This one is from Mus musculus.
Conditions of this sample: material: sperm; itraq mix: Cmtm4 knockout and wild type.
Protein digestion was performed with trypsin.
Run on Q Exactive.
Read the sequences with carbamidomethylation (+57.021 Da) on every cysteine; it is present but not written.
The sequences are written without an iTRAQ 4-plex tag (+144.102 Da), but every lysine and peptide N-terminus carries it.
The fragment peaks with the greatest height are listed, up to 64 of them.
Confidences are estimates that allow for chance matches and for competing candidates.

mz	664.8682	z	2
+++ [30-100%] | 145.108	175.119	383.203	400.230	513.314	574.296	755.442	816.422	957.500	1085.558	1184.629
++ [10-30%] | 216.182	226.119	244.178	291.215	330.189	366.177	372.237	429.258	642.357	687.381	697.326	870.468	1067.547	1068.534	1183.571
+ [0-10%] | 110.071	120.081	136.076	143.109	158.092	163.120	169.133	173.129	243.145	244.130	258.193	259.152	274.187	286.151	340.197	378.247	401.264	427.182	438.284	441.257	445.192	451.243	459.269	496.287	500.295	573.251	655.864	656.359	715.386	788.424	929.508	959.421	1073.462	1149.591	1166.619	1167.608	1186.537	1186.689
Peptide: VQSDLELPQR - 0.99
PTMs: only the fixed ones; Intensity explained: 70%; Bonds covered: 8 of 9; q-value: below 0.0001; Protein's organism: Mus musculus; Neutral mass: 1327.722 Da; Order not shown by the fragments: P8-Q9
What each peak is: 1085.558 y9; 755.442 y6; 145.108 cleaved tag; 175.119 y1; 513.314 y4; 383.203 y3-NH3; 574.296 b4; 957.500 y8; 816.422 b6; 400.230 y3; 244.178 b1; 1068.534 y9-NH3; 216.182 a1; 870.468 y7; 687.381 b5; 226.119 internal PQ; 1067.547 y9-H2O; 642.357 y5; 372.237 b2; 929.508 b7; 496.287 y4-NH3; 158.092 y1-NH3; 656.359 precursor-NH3²⁺; 286.151 y2-NH3; 459.269 b3; 441.257 b3-H2O; 655.864 precursor-H2O²⁺; 788.424 a6; 445.192 internal SDLE